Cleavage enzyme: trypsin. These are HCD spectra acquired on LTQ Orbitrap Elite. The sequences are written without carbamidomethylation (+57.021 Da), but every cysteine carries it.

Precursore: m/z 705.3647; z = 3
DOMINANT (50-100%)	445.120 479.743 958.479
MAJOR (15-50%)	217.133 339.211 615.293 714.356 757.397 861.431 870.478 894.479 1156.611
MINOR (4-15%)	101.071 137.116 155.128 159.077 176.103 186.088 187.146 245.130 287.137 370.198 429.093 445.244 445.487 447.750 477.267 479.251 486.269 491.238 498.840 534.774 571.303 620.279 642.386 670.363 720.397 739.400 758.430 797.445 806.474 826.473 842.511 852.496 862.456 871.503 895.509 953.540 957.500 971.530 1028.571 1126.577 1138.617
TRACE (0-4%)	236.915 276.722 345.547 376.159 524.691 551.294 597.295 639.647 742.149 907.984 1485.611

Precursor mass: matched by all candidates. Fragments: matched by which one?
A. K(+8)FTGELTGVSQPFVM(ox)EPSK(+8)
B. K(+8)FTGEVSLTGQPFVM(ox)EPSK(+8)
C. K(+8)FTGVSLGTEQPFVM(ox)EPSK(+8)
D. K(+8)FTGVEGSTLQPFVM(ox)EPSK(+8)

Best fit: B
Number of matched b and y ions: 9 for A, 14 for B, 8 for C and 9 for D.

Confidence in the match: 99%
Peak annotations:
101.071	immonium Q
137.116	y1-H2O
155.128	y1
159.077	internal TG
186.088	internal GQ
217.133	internal PF-CO
245.130	internal PF
287.137	internal TGQ
339.211	y3
370.198	b7-H2O²⁺
477.267	b9-H2O²⁺
479.743	y8²⁺
486.269	b9²⁺
534.774	y9-H2O²⁺
551.294	y5-CH4SO
571.303	b5
615.293	y5
620.279	internal PFVM(ox)E
670.363	b6
714.356	y6
739.400	b7-H2O
757.397	b7
861.431	y7
870.478	b8
894.479	y8-CH4SO
958.479	y8
971.530	b9
1138.617	b11-H2O
1156.611	b11